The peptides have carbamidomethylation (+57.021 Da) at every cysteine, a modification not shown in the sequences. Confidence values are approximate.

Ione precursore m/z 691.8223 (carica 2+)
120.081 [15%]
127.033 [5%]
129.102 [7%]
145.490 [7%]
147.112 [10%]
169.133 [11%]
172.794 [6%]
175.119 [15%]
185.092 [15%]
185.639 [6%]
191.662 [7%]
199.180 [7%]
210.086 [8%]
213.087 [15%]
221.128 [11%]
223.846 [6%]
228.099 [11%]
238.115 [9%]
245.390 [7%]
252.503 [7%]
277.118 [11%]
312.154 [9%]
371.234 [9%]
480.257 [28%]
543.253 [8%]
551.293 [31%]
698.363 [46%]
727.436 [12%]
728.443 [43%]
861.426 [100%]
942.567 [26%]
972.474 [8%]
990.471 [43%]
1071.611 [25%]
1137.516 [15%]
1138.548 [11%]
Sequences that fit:
1. GSTFEYFAAAYR 0.99
Mods: none
Chemical formula: C65H87N15O19
Precursor mass error: -0.2 ppm
Intensity explained: 49%
Backbone bonds with an ion: 6 of 11
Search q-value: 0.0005
From protein: Meiosis regulator and mRNA stability factor 1 (LOC113491984, A0A7E5V9R6)
Taxon: Trichoplusia ni
Order not shown by the fragments: G1-F4, A9-Y11
Labelled peaks:
| m/z | ion |
|---|---|
| 175.119 | y1 |
| 480.257 | y4 |
| 551.293 | y5 |
| 698.363 | y6 |
| 861.426 | y7 |
| 990.471 | y8 |
| 228.099 | b3-H2O |
| 277.118 | internal-FE |
| 120.081 | Imm-F |

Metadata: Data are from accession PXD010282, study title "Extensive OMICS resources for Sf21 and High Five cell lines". The study's record names Spodoptera frugiperda and Trichoplusia ni. Experimental condition: strain: High Five; material: cells; extract: tryptic peptides, high pH reversed-phase prefractionated; method: MaxQuant Andromeda peak list, HCD FTMS. Digested with trypsin. The peak lists were processed by MaxQuant, which moves fragments of known charge to their 1+ m/z.